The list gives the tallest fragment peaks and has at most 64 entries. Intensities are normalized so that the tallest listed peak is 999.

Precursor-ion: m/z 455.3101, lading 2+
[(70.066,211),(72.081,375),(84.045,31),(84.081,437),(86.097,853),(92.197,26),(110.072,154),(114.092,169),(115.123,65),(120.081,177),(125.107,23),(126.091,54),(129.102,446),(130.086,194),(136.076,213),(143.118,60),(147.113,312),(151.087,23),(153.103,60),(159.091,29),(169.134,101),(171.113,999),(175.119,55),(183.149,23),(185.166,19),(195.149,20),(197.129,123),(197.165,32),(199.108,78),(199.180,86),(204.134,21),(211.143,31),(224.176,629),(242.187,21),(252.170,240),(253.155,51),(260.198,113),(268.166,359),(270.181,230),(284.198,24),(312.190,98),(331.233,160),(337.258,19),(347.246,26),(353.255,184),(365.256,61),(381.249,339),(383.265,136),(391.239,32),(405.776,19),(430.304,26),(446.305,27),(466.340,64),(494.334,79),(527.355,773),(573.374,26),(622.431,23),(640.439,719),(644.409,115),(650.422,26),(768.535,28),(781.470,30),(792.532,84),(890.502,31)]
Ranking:
- (+42.01)-VKIPVAIK [99%]
Mods: acetylation on the N-terminus
Elemental formula: C44H80N10O10
Monoisotopic mass: 908.6059 Da
Error: -0.3 ppm
Matched intensity: 75%
Bonds covered: 7 of 7
Annotated peaks: immonium P (70.07); immonium V (72.08); immonium K-NH3 (84.08); immonium L/I (86.10); a1 (114.09); y1-H2O (129.10); y1-NH3 (130.09); internal VA-CO (143.12); y1 (147.11); internal PV-CO (169.13); internal VA (171.11); internal IP-CO (183.15); internal PV (197.13); internal IP (211.14); a2 (242.19); b2-H2O (252.17); b2-NH3 (253.16); y2 (260.20); internal PVA (268.17); b2 (270.18); internal VAI (284.20); y3 (331.23); b3-H2O (365.26); internal IPVA (381.25); b3 (383.27); y4 (430.30); precursor-H2O^2 (446.31); y5 (527.36); a6 (622.43); y6 (640.44); b6 (650.42); y7 (768.54)

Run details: organism=Homo sapiens. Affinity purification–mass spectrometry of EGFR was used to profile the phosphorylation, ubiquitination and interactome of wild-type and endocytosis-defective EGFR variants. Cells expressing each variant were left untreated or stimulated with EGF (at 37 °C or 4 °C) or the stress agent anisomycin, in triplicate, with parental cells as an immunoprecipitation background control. Sample details: material: cells; genotype: wild type EGFR; extract: EGFR immunoprecipitate; method: AP-MS, Q Exactive. Protease: trypsin. Precursor fragmentation: HCD.